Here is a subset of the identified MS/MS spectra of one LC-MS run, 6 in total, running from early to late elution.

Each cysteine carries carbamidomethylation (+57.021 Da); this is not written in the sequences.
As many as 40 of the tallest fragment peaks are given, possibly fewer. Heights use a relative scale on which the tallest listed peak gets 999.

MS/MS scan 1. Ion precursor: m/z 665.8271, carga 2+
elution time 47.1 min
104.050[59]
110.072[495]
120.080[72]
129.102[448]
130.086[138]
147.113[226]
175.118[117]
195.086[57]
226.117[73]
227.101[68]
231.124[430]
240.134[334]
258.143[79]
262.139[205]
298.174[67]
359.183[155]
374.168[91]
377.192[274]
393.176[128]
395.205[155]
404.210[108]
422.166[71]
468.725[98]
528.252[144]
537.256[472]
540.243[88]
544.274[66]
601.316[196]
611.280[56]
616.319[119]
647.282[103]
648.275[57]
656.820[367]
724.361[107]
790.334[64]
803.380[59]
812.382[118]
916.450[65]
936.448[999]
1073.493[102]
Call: EKHPDLAFMDK
Chance of being right: 0.99
Modifications: none
Elemental formula: C59H91N15O18S
Measured neutral mass: 1329.640 Da
Marked peaks: 936.448 [y8], 110.072 [imm H], 537.256 [y9²⁺], 129.102 [y1-H2O], 656.820 [precursor-H2O²⁺], 240.134 [b2-H2O], 377.192 [b3-H2O], 147.113 [y1], 262.139 [y2], 601.316 [y10²⁺], 395.205 [b3], 528.252 [y9-H2O²⁺], 130.086 [y1-NH3], 393.176 [y3], 724.361 [y6], 1073.493 [y9], 468.725 [y8²⁺], 540.243 [y4], 258.143 [b2], 120.080 [imm F], 544.274 [internal-PDLAF], 104.050 [imm M], 611.280 [y5]

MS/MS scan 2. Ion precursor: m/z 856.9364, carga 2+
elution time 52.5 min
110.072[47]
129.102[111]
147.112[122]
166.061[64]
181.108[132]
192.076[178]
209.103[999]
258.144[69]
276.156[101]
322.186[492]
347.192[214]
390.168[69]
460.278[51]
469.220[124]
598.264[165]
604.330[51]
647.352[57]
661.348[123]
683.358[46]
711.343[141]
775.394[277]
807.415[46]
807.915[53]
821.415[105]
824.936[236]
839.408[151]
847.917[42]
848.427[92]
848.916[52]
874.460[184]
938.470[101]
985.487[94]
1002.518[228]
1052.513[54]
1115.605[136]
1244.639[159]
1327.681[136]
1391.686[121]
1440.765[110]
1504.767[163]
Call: AHLM[+15.9949]EIQVNGGSIAEK
Chance of being right: 0.99
Modifications: oxidation on M4
Elemental formula: C72H121N21O25S
Measured neutral mass: 1711.858 Da
Marked peaks: 209.103 [b2], 322.186 [b3], 775.394 [y8], 824.936 [precursor-CH4SO²⁺], 1002.518 [y10], 347.192 [y3], 874.460 [y9], 598.264 [b5], 1504.767 [y14], 1244.639 [y12], 839.408 [b7], 711.343 [b6], 1327.681 [y13-CH4SO], 1115.605 [y11], 181.108 [a2], 469.220 [b4], 661.348 [y7], 147.112 [y1], 1391.686 [y13], 129.102 [y1-H2O], 1440.765 [y14-CH4SO], 821.415 [y15²⁺], 938.470 [b8], 276.156 [y2], 985.487 [y10-NH3], 848.427 [precursor-NH3²⁺], 390.168 [internal-LM[+15.9949]E], 258.144 [y2-H2O], 647.352 [b6-CH4SO], 1052.513 [b9], 604.330 [y6], 460.278 [y4], 110.072 [imm H], 847.917 [precursor-H2O²⁺]

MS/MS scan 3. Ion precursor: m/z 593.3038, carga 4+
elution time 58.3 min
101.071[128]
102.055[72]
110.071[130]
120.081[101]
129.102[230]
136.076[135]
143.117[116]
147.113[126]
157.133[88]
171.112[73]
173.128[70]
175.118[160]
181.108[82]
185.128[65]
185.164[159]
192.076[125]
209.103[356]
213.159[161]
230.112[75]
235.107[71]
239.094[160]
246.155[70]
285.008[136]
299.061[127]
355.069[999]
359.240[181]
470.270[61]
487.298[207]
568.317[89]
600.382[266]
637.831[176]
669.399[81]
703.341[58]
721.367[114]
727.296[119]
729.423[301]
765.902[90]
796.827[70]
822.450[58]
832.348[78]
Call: AHSSDTQIDKDKDSIELQLAR
Chance of being right: 0.90
Modifications: none
Elemental formula: C98H164N30O38
Measured neutral mass: 2369.186 Da
Marked peaks: 209.103 [b2], 729.423 [y6], 600.382 [y5], 487.298 [y4], 359.240 [y3], 175.118 [y1], 110.071 [imm H], 101.071 [imm Q], 727.296 [b7], 721.367 [y19³⁺], 765.902 [y13²⁺], 181.108 [a2], 102.055 [imm E], 246.155 [y2], 470.270 [y4-NH3], 822.450 [y14²⁺]

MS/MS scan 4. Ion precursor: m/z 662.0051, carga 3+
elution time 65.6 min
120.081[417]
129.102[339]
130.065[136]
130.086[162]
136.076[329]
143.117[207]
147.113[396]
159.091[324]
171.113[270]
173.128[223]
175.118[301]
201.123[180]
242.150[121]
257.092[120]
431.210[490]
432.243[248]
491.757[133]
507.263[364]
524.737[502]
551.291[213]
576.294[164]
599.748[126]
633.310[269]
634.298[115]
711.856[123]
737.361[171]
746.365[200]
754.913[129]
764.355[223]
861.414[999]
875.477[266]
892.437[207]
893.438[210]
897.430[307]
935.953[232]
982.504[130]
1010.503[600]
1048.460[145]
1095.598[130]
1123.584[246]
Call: LSDCPRPAILPMSNPTSK
Chance of being right: 0.99
Modifications: only the fixed ones
Elemental formula: C84H142N24O27S2
Measured neutral mass: 1982.993 Da
Marked peaks: 861.414 [y8], 1010.503 [b9], 431.210 [y8²⁺], 147.113 [y1], 129.102 [y1-H2O], 897.430 [b8], 633.310 [y6], 432.243 [y4], 1123.584 [b10], 935.953 [y17²⁺], 764.355 [y7], 173.128 [a2], 892.437 [y16²⁺], 201.123 [b2], 130.086 [y1-NH3], 982.504 [a9], 1095.598 [a10], 754.913 [y14²⁺]

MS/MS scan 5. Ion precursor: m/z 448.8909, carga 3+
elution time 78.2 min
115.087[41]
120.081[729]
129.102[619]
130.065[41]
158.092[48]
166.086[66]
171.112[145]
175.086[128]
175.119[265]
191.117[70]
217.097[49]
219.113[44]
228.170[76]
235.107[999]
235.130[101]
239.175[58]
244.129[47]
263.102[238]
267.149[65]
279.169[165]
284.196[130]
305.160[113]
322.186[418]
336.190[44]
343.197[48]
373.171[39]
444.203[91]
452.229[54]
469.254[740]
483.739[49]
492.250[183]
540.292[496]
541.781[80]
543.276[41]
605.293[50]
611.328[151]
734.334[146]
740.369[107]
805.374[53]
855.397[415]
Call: DFVKDEAAFFR
Chance of being right: 0.99
Modifications: none
Elemental formula: C63H89N15O18
Measured neutral mass: 1343.651 Da
Marked peaks: 235.107 [a2], 469.254 [y3], 120.081 [imm F], 540.292 [y4], 322.186 [y2], 855.397 [y7], 175.119 [y1], 263.102 [b2], 492.250 [y8²⁺], 611.328 [y5], 734.334 [b6], 305.160 [y2-NH3], 740.369 [y6], 235.130 [y3²⁺], 541.781 [y9²⁺], 228.170 [internal-VK], 191.117 [internal-AF-CO], 452.229 [y3-NH3], 805.374 [b7], 605.293 [b5], 483.739 [y8-NH3²⁺], 343.197 [internal-VKD], 158.092 [y1-NH3], 244.129 [internal-KD], 219.113 [internal-AF], 373.171 [internal-KDE]

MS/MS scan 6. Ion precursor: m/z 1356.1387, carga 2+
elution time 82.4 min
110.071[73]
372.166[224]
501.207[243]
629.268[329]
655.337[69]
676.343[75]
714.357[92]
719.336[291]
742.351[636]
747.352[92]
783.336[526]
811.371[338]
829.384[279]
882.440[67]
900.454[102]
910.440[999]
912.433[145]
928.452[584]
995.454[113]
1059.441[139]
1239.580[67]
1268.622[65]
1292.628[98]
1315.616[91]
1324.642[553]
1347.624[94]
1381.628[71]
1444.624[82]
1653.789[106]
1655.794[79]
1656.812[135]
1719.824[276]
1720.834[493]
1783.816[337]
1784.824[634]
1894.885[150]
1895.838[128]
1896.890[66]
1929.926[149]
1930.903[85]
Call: AYHEQLSVPEITNAVFEPSSM[+15.9949]M[+15.9949]AK
Chance of being right: 0.90
Modifications: oxidation on M21 and oxidation on M22
Elemental formula: C118H183N29O40S2
Measured neutral mass: 2710.263 Da
Marked peaks: 910.440 [b8-H2O], 742.351 [b6], 1784.824 [y16+i], 928.452 [b8], 783.336 [y7], 1720.834 [y16-CH4SO+i], 811.371 [b7-H2O], 1783.816 [y16], 629.268 [b5], 719.336 [y7-CH4SO], 829.384 [b7], 1719.824 [y16-CH4SO], 501.207 [b4], 372.166 [b3], 1059.441 [y9], 995.454 [y9-CH4SO], 900.454 [b16²⁺], 1347.624 [precursor-NH3²⁺], 714.357 [a6], 110.071 [imm H]

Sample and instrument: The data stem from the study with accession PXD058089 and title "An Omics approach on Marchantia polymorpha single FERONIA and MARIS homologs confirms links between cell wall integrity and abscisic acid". The biological source of the sample is Marchantia polymorpha. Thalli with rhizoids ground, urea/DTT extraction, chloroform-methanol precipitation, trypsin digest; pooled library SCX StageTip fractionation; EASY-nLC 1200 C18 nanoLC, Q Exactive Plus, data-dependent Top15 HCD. Sample conditions: run type: fraction series; material: thallus with rhizoids; pooled conditions: Tak-1, Tak-2, Mpfer-1, Mpmri-1; extract: strong cation exchange fractionation; fraction: SCX fraction 8. Proteolysis: trypsin. Recorded with HCD fragmentation (instrument: Q Exactive Plus).